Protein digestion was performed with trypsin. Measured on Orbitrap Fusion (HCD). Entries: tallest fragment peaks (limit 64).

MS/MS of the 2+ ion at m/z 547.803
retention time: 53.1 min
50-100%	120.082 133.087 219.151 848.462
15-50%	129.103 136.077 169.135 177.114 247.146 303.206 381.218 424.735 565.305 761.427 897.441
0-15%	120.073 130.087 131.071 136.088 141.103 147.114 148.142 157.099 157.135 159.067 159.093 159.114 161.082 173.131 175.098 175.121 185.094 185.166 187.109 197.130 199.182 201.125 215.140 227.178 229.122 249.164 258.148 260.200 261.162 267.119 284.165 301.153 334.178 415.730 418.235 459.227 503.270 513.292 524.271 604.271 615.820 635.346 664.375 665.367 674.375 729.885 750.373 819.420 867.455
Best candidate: FVSPVFDGVK
Estimated probability: 0.99
Close rivals: none
Mods: none | Share of listed intensity explained: 62% | Cleavages seen: 7 of 9 | Order not shown by the fragments: F1-V2, G8-V9
Peak assignments: imm F at 120.082, y1-H2O+ at 129.103, y1-NH3+ at 130.087, y1+ at 147.114, int. GV at 157.099, int. VS-CO at 159.114, int. PV-CO at 169.135, int. SP at 185.094, int. VS at 187.109, int. PV at 197.130, a2+ at 219.151, b2+ at 247.146, int. VSP at 284.165, y3+ at 303.206, b3+ at 334.178, y7++ at 381.218, y8-H2O++ at 415.730, y4+ at 418.235, y8++ at 424.735, int. PVFD at 459.227, y5+ at 565.305, y6+ at 664.375, y7+ at 761.427, y8+ at 848.462